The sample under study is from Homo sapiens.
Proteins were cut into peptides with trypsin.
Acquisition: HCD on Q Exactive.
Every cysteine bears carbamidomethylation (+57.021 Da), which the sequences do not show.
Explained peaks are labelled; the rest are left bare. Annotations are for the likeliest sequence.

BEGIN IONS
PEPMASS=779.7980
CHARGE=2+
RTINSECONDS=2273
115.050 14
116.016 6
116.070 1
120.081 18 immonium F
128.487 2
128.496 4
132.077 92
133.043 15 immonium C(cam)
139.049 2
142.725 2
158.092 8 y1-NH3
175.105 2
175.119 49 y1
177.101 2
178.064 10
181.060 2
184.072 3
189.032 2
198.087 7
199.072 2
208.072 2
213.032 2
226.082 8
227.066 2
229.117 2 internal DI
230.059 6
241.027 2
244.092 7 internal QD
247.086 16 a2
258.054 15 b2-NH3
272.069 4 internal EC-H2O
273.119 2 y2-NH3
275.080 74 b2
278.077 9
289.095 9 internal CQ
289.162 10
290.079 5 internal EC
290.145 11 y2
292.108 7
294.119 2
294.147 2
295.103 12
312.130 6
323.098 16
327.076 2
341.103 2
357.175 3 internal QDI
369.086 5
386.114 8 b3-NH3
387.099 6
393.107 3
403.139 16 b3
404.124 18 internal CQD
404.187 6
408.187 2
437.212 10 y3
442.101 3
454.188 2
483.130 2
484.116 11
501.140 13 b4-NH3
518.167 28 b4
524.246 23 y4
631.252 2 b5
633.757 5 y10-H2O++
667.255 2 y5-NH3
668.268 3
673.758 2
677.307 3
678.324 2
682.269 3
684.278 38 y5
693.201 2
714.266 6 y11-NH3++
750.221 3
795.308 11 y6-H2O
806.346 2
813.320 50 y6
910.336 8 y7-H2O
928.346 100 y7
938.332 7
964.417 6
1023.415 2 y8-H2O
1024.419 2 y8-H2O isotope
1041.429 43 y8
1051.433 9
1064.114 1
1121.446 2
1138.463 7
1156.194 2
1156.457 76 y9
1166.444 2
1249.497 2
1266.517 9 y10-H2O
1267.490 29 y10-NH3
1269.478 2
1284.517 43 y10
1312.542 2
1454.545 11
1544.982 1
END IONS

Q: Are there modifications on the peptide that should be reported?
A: No reportable modification.

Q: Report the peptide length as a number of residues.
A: Length: 12 residues.

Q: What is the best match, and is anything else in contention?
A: NCQDIDECSFDR
Certainty: almost certain, 99%

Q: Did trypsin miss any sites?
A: No missed cleavages.

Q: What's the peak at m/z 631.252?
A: At m/z 631.252: b5, corresponding to the first 5 residues (NCQDI), charge 1+.